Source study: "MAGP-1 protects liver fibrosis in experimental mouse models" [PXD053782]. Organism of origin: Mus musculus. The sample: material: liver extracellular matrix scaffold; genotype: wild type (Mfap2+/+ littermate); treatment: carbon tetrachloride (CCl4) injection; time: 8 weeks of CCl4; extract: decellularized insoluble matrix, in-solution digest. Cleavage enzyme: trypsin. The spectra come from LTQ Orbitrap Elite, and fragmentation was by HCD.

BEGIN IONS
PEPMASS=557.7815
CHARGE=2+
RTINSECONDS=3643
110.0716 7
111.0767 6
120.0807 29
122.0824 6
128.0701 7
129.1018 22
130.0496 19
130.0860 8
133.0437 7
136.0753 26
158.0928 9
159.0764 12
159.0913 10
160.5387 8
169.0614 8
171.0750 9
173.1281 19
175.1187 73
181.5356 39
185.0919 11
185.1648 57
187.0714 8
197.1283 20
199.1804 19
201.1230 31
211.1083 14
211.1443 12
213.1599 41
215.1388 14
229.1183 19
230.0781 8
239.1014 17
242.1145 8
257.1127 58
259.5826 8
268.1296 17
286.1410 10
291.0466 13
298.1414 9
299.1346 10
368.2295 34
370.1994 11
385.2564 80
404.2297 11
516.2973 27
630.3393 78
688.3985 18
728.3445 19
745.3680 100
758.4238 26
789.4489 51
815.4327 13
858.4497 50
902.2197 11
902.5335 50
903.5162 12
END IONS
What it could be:
1. [Formyl]-VELDNMPLR 85%
Calculated mass: 1113.5488 Da; Error: -0.4 ppm; Share of listed intensity explained: 46%; Cleavages seen: 7 of 8; Protein match: Non-POU domain-containing octamer-binding protein (Nono, Q99K48); Species: Mus musculus
Ions assigned: b1+ 128.0701; y1-NH3+ 158.0928; y1+ 175.1187; internal PL 211.1443; a2+ 229.1183; internal DN 230.0781; b2-H2O+ 239.1014; b2+ 257.1127; y3-NH3+ 368.2295; b3+ 370.1994; y3+ 385.2564; y4+ 516.2973; y5+ 630.3393; y6-NH3+ 728.3445; y6+ 745.3680; y7+ 858.4497